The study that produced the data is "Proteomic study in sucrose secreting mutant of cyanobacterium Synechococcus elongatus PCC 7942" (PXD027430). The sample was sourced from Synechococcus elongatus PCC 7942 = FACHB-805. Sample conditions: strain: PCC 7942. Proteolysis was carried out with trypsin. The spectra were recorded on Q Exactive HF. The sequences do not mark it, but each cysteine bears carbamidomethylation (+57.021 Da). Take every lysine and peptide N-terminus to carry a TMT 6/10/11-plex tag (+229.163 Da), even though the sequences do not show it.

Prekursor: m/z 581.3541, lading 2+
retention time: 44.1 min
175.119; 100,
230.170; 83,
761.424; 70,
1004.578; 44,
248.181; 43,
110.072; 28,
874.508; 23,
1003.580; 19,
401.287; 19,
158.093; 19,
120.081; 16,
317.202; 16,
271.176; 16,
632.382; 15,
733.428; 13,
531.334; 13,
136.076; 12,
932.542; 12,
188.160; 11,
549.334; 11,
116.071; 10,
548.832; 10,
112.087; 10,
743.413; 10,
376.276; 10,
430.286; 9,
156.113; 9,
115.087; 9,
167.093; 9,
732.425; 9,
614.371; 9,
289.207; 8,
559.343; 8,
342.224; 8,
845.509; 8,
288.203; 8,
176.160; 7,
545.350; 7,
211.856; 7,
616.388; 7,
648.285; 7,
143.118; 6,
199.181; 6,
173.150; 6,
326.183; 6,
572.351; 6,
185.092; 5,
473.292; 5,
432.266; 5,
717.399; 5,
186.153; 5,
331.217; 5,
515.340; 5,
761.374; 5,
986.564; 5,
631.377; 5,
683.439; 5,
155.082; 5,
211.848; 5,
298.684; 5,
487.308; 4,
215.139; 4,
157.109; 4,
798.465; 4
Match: SLTTEIIR
Chance of being right: 0.99
Elemental formula: C48[13C]4H93N12[15N]O16 | Calculated mass: 1160.6968 Da | Precursor mass error: -2.7 ppm | Cleavages seen: 7 of 7 | Protein: Large ribosomal subunit protein bL17 (rplQ, Q31L31) | Protein positions: 23-30 | Taxon: Synechococcus elongatus | Order taken from the database: none
Fragment annotation:
mz,ion
112.087,imm R-NH3
157.109,y1-H2O
158.093,y1-NH3
175.119,y1
215.139,int. LT
230.170,intact tag
271.176,y2-NH3
288.203,y2
289.207,a1
317.202,b1
401.287,y3
430.286,b2
531.334,b3
572.351,precursor-H2O²⁺
614.371,b4-H2O
631.377,y5
632.382,b4
732.425,y6
733.428,a5
743.413,b5-H2O
761.424,b5
845.509,y7
874.508,b6